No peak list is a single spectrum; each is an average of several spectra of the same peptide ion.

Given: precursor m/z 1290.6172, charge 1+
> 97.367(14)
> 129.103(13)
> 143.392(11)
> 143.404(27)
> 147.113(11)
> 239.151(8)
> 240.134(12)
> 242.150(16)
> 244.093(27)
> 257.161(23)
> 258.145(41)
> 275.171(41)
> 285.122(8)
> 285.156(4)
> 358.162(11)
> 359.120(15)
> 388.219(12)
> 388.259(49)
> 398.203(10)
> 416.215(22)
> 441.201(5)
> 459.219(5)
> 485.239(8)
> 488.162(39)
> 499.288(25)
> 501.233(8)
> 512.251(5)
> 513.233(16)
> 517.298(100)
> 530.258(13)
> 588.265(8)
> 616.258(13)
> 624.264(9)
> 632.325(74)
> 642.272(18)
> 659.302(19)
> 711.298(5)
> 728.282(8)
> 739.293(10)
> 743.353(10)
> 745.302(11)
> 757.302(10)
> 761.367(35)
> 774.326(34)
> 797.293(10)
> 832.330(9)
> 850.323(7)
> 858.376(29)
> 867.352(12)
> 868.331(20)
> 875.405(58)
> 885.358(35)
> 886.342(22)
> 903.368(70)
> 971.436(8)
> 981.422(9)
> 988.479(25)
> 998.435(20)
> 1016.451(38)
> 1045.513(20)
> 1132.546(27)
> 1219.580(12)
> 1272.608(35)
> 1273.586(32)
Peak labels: 129.10 is y1-H2O | 147.11 is y1 | 240.13 is internal SGL-H2O | 242.15 is internal IQ | 244.09 is internal NE | 257.16 is y2-H2O | 258.15 is internal SGL | 275.17 is y2 | 285.16 is internal GLN | 358.16 is internal DEI | 359.12 is internal NED | 388.22 is a5 | 388.26 is y3 | 416.22 is b5 | 488.16 is internal NEDE | 499.29 is y4-H2O | 512.25 is b6-H2O | 513.23 is b6-NH3 | 517.30 is y4 | 530.26 is b6 | 632.33 is y5 | 642.27 is b7-NH3 | 659.30 is b7 | 743.35 is y6-H2O | 757.30 is b8-NH3 | 761.37 is y6 | 774.33 is b8 | 858.38 is y7-NH3 | 875.41 is y7 | 885.36 is b9-H2O | 886.34 is b9-NH3 | 903.37 is b9 | 998.44 is b10-H2O | 1016.45 is b10 | 1045.51 is y9 | 1132.55 is y10 | 1219.58 is y11 | 1272.61 is precursor-H2O | 1273.59 is precursor-NH3
Potential peptides: {"ASSGLNEDEIQK": "99%"}
Mods: none | Bonds covered: 10 of 11 | Order not fixed by the main ion series: G4-L5

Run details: Biological source: Escherichia coli. Tandem mass spectra were obtained by HCD.